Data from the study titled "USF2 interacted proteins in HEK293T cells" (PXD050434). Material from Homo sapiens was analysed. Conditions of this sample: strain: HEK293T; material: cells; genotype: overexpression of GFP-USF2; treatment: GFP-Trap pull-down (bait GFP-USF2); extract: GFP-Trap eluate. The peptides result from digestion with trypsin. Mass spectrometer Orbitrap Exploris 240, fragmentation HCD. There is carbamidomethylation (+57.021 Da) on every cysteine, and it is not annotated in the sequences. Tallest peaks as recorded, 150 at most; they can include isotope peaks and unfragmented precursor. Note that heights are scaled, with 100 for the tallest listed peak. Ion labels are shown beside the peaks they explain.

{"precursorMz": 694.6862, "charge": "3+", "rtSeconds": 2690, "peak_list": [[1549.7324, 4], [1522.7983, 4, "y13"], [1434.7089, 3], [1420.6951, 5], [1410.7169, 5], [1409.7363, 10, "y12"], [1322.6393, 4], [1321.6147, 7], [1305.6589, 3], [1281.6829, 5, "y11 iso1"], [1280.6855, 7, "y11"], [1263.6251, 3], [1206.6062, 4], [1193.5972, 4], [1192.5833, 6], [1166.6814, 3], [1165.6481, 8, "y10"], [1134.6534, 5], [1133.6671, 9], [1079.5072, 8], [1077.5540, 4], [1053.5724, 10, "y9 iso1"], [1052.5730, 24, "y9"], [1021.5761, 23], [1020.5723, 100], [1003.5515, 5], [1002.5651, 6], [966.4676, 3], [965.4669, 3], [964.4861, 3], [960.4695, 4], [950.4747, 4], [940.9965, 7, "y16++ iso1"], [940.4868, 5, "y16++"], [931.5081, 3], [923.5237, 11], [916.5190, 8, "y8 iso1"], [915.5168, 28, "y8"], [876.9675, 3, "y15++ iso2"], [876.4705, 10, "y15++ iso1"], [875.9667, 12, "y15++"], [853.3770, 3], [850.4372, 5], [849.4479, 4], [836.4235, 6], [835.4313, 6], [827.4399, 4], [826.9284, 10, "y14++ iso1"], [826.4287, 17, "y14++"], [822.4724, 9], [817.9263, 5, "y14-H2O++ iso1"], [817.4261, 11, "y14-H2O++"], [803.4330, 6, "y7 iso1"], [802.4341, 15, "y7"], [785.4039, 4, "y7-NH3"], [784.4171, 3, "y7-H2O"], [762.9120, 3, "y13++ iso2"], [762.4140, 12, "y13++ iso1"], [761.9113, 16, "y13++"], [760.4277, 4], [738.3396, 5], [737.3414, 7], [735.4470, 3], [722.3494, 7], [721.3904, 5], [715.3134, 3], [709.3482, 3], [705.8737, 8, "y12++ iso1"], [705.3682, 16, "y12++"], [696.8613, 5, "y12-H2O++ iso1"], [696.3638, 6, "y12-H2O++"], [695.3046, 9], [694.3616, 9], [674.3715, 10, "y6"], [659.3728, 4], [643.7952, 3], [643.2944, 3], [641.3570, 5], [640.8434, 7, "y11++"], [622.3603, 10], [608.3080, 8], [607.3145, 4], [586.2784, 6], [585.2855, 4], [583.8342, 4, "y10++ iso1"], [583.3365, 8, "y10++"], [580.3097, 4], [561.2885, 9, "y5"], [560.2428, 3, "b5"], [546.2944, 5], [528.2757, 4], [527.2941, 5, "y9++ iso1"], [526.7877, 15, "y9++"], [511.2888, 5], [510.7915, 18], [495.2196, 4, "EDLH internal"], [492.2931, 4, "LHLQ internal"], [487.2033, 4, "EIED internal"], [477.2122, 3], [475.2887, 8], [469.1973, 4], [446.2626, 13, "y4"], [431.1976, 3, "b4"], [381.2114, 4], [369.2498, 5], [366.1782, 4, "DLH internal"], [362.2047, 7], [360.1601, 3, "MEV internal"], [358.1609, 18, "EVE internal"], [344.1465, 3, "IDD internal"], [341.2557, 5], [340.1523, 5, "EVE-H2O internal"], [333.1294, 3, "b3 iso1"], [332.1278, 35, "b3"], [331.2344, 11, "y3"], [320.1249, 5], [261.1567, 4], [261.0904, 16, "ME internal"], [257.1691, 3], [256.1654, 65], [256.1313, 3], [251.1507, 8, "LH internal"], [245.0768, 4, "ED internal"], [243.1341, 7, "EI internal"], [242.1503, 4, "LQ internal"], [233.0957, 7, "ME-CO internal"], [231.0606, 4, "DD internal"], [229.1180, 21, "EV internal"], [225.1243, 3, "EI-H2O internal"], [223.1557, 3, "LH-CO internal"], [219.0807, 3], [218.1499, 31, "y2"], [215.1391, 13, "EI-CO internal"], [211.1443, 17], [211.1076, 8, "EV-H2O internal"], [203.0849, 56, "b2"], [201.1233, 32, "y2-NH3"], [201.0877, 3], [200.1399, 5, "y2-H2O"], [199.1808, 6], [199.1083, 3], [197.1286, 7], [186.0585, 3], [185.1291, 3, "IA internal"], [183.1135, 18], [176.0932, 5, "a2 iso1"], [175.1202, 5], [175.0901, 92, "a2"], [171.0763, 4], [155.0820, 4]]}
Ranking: {"AMEVEIEDLHLQIDDIAK": "99%"}
Chemical formula: C90H148N22O32S
Calculated monoisotopic mass: 2081.0351 Da
Intensity explained: 56%
Bonds covered: 15 of 17
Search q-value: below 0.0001
Protein match: Unconventional myosin-XVIIIa (MYO18A, Q92614)
Protein's organism: Homo sapiens